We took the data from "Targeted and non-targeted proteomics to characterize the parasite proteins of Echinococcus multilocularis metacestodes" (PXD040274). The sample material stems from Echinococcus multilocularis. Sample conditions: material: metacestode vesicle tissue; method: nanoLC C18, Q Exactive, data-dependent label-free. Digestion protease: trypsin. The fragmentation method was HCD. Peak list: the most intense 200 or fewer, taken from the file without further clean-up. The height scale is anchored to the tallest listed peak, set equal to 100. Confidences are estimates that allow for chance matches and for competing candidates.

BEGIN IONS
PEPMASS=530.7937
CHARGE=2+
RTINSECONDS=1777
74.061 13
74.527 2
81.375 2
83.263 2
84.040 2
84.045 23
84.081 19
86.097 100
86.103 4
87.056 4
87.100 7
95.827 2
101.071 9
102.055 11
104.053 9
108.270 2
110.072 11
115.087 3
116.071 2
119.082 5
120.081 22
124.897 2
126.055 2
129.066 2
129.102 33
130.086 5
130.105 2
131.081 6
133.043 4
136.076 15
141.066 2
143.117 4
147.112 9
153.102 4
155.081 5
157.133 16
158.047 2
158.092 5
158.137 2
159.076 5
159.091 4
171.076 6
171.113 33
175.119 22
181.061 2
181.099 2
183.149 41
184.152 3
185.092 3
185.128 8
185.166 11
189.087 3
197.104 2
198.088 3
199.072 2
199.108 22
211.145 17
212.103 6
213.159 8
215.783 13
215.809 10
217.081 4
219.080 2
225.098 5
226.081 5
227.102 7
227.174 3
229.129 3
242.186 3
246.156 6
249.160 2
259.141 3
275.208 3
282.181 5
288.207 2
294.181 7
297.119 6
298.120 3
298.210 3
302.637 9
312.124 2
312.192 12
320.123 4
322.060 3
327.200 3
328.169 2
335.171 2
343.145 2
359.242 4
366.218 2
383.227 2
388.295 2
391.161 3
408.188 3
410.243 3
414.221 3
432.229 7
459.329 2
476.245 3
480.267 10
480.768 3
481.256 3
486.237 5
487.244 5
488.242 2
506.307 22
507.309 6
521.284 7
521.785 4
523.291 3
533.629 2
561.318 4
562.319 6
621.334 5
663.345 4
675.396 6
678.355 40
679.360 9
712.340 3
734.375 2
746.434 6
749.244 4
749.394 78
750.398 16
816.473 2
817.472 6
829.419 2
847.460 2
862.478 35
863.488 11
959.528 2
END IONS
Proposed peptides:
#1 TPLAGDFIAR (0.99)
Calculated mass: 1059.5713 Da
Share of listed intensity explained: 57%
Bond coverage: 9 of 9
Organism: Echinococcus multilocularis
Ion assignments: 74.061 a_1; 86.097 Imm-L/I; 87.100 Imm-L/I isotope; 101.071 int(AG-CO); 120.081 Imm-F; 129.066 int(AG); 157.133 int(LA-CO); 158.092 y_1-NH3; 158.137 int(LA-CO) isotope; 171.113 a_2; 175.119 y_1; 181.099 b_2-H2O; 183.149 int(PL-CO); 184.152 int(PL-CO) isotope; 185.128 int(LA); 199.108 b_2; 211.145 int(PL); 229.129 y_2-NH3; 246.156 y_2; 282.181 int(PLA); 294.181 b_3-H2O; 312.192 b_3; 320.123 int(GDF); 359.242 y_3; 383.227 b_4; 391.161 int(AGDF); 480.267 y_9^2; 480.768 y_9^2 isotope; 506.307 y_4; 507.309 y_4 isotope; 621.334 y_5; 678.355 y_6; 679.360 y_6 isotope; 749.394 y_7; 750.398 y_7 isotope; 862.478 y_8; 863.488 y_8 isotope; 959.528 y_9